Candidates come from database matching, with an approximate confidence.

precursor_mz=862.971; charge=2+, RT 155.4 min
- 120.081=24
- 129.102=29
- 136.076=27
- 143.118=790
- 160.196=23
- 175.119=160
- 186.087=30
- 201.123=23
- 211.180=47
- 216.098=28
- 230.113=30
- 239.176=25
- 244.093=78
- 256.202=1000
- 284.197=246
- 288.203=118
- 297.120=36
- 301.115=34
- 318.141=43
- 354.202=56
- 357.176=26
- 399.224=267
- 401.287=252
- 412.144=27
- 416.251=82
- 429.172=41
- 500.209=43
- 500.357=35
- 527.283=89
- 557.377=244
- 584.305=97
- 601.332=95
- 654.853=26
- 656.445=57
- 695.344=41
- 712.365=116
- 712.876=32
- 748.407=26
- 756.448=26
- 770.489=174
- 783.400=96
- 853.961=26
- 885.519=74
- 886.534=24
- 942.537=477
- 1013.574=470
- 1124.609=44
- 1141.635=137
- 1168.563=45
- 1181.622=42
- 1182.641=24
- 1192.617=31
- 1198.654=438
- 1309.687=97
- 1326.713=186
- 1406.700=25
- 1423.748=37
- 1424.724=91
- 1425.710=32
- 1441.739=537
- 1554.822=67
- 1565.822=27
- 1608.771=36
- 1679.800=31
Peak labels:
| m/z | ion |
|---|---|
| 175.119 | y1 +R |
| 288.203 | y2 +L |
| 401.287 | y3 +L |
| 500.357 | y4 +V |
| 557.377 | y5 +G |
| 656.445 | y6 +V |
| 770.489 | y7 +N |
| 885.519 | y8 +D |
| 942.537 | y9 +G |
| 1013.574 | y10 +A |
| 1141.635 | y11 +Q |
| 1198.654 | y12 +G |
| 1326.713 | y13 +Q |
| 1441.739 | y14 +D |
| 1554.822 | y15 +L |
| 284.197 | b2 +[Carbamidomethyl]-LL |
| 399.224 | b3 +D |
| 527.283 | b4 +Q |
| 584.305 | b5 +G |
| 712.365 | b6 +Q |
| 783.400 | b7 +A |
| 1168.563 | b11 |
| 1124.609 | y11-NH3 |
| 1181.622 | y12-NH3 |
| 1309.687 | y13-NH3 |
| 654.853 | y13-H2O²⁺ |
| 1424.724 | y14-NH3 |
| 143.118 | a1 |
| 256.202 | a2 |
| 853.961 | parent-H2O²⁺ |
| 186.087 | int QG |
| 216.098 | int DQ-CO |
| 244.093 | int DQ |
| 301.115 | int DQG |
| 357.176 | int LDQ |
| 429.172 | int DQGQ |
Top hit: [Carbamidomethyl]-LLDQGQAGDNVGVLLR
Confidence in the match: 65%
Competing matches: none
Neutral mass: 1723.927 Da

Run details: The enzyme used for digestion was trypsin. Instrument used: Q Exactive. Fragmentation used: HCD.